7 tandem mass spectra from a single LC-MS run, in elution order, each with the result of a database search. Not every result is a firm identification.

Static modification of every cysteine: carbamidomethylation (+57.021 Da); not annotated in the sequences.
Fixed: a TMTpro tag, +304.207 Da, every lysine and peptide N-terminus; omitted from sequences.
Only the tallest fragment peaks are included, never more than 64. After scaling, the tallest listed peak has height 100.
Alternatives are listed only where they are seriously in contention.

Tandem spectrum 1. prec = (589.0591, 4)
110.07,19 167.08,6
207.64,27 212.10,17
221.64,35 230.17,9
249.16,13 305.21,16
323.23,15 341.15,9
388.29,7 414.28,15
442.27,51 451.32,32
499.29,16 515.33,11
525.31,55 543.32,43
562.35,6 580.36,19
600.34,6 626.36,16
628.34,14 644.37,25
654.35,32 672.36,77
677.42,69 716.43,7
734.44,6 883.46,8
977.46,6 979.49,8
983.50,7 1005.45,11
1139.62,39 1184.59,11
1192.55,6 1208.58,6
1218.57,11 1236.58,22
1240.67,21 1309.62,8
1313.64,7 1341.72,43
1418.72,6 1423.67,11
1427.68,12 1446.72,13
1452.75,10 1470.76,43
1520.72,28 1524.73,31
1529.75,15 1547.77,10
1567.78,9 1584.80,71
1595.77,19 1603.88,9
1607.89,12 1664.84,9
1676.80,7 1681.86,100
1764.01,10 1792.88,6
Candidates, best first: unidentified

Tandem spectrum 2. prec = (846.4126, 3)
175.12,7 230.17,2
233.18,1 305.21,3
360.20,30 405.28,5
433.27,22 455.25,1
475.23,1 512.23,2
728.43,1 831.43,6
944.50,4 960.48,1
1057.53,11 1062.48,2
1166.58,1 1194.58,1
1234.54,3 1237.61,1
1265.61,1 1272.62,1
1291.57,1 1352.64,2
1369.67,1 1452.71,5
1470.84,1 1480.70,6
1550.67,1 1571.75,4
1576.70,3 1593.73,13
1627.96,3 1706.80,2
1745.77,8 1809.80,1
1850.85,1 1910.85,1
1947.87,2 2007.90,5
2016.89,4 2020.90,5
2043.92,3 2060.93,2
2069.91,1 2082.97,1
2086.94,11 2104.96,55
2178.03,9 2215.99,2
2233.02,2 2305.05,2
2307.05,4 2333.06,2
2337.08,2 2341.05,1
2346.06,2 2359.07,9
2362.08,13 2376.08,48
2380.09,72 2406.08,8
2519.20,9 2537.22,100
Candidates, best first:
- QPPTSEPMASQPEGSLVDGQR plus a sodium ion in place of a proton (+21.982 Da), site not determined - fairly high, 90%
Peak labels: precursor (2537.22) | y20 (2104.96) | y3 (360.20) | b1 (433.27) | y20-H2O (2086.94) | y10 (1057.53) | b18 (2178.03) | y1 (175.12) | y8 (831.43) | b11 (1480.70) | y19 (2007.90) | a11 (1452.71) | a1 (405.28) | y15 (1571.75) | intact tag (305.21) | b10 (1352.64) | b13 (1706.80) | b9 (1265.61) | y17 (1809.80) | y9 (960.48) | y18 (1910.85) | y12 (1272.62) | y4 (475.23) | b8 (1194.58) | a9 (1237.61) | b4 (728.43) | b15 (1850.85) | a8 (1166.58)

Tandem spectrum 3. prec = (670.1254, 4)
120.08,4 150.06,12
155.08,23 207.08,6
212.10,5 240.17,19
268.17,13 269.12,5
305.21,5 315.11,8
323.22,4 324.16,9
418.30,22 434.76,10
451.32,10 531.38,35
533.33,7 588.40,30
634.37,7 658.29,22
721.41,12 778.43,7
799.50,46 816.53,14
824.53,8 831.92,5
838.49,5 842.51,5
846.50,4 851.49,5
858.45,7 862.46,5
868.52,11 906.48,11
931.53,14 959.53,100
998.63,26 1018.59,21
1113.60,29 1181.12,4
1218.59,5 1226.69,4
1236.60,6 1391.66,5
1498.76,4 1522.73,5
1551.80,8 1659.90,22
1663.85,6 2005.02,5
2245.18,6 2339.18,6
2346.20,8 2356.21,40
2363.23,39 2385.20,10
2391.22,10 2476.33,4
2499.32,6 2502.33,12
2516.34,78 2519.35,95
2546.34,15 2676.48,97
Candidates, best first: unidentified

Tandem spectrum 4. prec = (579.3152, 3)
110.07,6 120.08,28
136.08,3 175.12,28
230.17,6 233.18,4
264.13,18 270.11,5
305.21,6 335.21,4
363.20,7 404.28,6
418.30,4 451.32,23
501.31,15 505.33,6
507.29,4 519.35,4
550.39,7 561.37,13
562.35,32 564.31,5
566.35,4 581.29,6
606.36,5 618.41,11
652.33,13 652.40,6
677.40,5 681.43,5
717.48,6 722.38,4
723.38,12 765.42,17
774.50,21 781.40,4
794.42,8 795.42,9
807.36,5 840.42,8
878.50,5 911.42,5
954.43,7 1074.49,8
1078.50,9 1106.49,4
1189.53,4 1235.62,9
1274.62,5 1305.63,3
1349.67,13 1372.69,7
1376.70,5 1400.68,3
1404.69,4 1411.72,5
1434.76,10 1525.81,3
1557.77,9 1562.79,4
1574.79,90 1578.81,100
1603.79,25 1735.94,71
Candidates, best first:
- SLFIFGEDNIVR with a sodium ion in place of a proton (+21.982 Da); the site is not settled - low, 40%
- another sequence or form - low, 60%
Peak labels: precursor (1735.94) | imm F (120.08) | y1 (175.12) | y4 (501.31) | b9 (1349.67) | b8 (1235.62) | y8-NH3 (954.43) | intact tag (305.21) | b3 (652.40) | b2 (505.33) | y7-NH3 (807.36)

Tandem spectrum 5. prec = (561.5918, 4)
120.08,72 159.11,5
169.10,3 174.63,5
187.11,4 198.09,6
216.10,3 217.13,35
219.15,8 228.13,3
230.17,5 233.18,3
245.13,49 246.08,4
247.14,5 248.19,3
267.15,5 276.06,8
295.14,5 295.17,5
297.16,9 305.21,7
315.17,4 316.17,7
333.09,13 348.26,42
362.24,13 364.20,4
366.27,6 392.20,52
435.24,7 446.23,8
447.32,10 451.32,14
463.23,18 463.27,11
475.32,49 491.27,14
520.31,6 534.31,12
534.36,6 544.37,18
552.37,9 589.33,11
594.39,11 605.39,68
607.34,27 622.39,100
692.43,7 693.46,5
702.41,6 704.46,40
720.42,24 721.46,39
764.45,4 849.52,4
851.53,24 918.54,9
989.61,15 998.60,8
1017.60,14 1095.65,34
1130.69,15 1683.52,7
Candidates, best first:
- GIFVQSVLPFFVAT[Dehydrated]K - medium, 75%
- another sequence or form - very low, 25%
Peak labels: b3 (622.39) | imm F (120.08) | y3 (605.39) | internal PFF (392.20) | internal PF (245.13) | b2 (475.32) | y4 (704.46) | b4 (721.46) | internal PF-CO (217.13) | y7 (1095.65) | y5 (851.53) | b8-H2O (1130.69) | y1 (451.32) | b7-H2O (1017.60) | internal PFFV (491.27) | b1 (362.24) | a3 (594.39) | a2 (447.32) | internal VQS-H2O (297.16) | b6-H2O (918.54) | y6 (998.60) | internal FV-CO (219.15) | intact tag (305.21) | y2 (534.36) | internal QS-H2O (198.09) | internal FF (295.14) | internal SV-CO (159.11) | internal FV (247.14) | internal FF-CO (267.15) | a4 (693.46) | internal SV (187.11) | internal VQS (315.17) | b5 (849.52) | internal SV-H2O (169.10) | internal QS (216.10) | internal VQ (228.13)

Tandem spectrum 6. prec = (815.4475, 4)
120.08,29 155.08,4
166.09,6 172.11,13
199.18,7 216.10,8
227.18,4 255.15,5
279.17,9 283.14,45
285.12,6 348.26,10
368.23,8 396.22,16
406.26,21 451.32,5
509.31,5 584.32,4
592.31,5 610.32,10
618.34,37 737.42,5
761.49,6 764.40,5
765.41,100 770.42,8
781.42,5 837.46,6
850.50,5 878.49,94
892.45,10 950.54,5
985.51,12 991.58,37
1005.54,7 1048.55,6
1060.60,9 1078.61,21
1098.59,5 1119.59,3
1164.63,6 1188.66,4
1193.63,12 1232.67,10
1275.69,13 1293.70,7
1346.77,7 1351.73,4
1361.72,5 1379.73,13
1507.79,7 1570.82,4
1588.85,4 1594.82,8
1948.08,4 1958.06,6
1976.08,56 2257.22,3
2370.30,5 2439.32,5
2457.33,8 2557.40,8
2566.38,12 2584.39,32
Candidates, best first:
- TPDFLLSQSVDQLARPPSLSQPGQLIF - high, 99%
Cleavage: one end was not made by the enzyme
Peak labels: b4 (765.41) | b5 (878.49) | b15 (1976.08) | internal QPG (283.14) | b6 (991.58) | b3 (618.34) | imm F (120.08) | b1 (406.26) | b7 (1078.61) | internal PGQL (396.22) | b9-H2O (1275.69) | internal PPSLSQ (610.32) | b7-H2O (1060.60) | y2 (279.17) | b20 (2457.33) | internal SQ (216.10) | b11 (1507.79) | b9 (1293.70) | internal LL-CO (199.18) | b15-H2O (1958.06) | y1 (166.09) | b20-H2O (2439.32) | a4 (737.42) | internal PGQLI (509.31) | a5 (850.50) | b23-NH3^2+ (1361.72) | b19 (2370.30) | a15 (1948.08) | internal PG (155.08) | b8-H2O (1188.66) | internal LL (227.18) | b18 (2257.22)

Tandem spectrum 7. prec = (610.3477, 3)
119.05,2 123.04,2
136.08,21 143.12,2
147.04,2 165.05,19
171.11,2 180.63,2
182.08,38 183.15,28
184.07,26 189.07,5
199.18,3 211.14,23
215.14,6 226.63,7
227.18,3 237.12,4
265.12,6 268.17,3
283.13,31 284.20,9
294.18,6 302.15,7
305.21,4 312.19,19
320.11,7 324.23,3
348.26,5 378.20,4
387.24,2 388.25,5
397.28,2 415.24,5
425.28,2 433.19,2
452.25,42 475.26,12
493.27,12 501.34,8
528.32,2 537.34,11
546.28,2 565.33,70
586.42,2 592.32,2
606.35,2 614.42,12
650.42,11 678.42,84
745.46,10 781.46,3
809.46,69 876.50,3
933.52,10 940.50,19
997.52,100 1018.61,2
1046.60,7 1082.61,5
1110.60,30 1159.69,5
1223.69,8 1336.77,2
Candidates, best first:
- M[Oxidation]LLMMGLLLPLTY - high, 99%
Cleavage: one end was not made by the enzyme
Peak labels: b6 (997.52) | b3 (678.42) | b2 (565.33) | b4 (809.46) | b1 (452.25) | y1 (182.08) | y2 (283.13) | b7 (1110.60) | internal LP-CO (183.15) | internal LP (211.14) | imm Y (136.08) | b5 (940.50) | internal PLT (312.19) | b3-CH4SO (614.42) | y4-H2O (475.26) | y4 (493.27) | a2 (537.34) | a3 (650.42) | b4-CH4SO (745.46) | b6-CH4SO (933.52) | internal GLL (284.20) | b2-CH4SO (501.34) | b8 (1223.69) | internal MMG (320.11) | internal MGL (302.15) | b7-CH4SO (1046.60) | internal PLT-H2O (294.18) | internal LT (215.14) | y2-H2O (265.12) | internal MGLL (415.24) | a7 (1082.61) | b8-CH4SO (1159.69) | internal MG (189.07) | y3-H2O (378.20) | intact tag (305.21) | internal LLP (324.23) | a4 (781.46) | b5-CH4SO (876.50) | internal LL-CO (199.18) | internal LL (227.18) | y5 (606.35) | internal GL-CO (143.12) | internal LPLT (425.28) | internal GL (171.11) | internal LMMG (433.19) | internal GLLL (397.28) | b9 (1336.77)

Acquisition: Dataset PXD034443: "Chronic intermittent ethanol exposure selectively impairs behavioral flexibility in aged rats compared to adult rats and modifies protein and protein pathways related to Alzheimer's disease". Sample organism: Rattus norvegicus. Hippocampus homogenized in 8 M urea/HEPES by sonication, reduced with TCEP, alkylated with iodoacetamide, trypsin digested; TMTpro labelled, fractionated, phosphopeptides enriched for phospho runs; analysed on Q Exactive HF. Conditions of this sample: material: hippocampus; time: aged (70 weeks old at start); tmt mix: ethanol gavage and water gavage rats; fraction: 11. Proteins were digested with trypsin. Spectra from Q Exactive HF.